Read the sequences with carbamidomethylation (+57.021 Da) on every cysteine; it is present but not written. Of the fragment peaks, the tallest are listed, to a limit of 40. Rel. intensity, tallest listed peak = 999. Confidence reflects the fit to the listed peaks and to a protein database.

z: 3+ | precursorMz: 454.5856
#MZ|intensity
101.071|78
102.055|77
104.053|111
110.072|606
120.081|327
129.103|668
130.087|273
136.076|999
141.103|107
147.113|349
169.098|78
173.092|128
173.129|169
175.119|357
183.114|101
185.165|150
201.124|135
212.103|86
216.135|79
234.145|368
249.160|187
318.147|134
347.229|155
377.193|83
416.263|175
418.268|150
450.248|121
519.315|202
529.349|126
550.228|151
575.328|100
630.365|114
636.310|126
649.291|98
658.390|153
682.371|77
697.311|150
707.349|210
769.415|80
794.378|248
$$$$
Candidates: {"HKLTEAYTALSK": "confident"}
Mods: none; Chemical formula: C61H100N16O19; Calculated mass: 1360.7351 Da; Error: -0.1 ppm; Explained intensity: 53%; Bond coverage: 6 of 11; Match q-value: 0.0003; Protein match: Multifunctional fusion protein (NCU03076, Q7SDT4); Taxon: Neurospora crassa
Peak annotations: 147.113 [y1]; 234.145 [y2]; 347.229 [y3]; 418.268 [y4]; 519.315 [y5]; 682.371 [y6]; 129.103 [y1-H2O]; 130.087 [y1-NH3]; 216.135 [y2-H2O]; 201.124 [y4-NH3++]; 173.092 [internal TA]; 102.055 [imm. E]; 110.072 [imm. H]; 136.076 [imm. Y]

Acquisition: The sample was obtained from Neurospora crassa. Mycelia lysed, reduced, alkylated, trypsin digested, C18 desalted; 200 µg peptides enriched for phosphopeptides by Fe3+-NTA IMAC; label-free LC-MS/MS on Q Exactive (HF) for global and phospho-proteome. Sample details: strain: FGSC 2489; genotype: wild type; medium: Vogel's salts, pre-grown on 2% sucrose; treatment: D-galacturonic acid + L-rhamnose; dose: 1 mM each; time: 2 minute. Enzyme used for proteolysis: trypsin.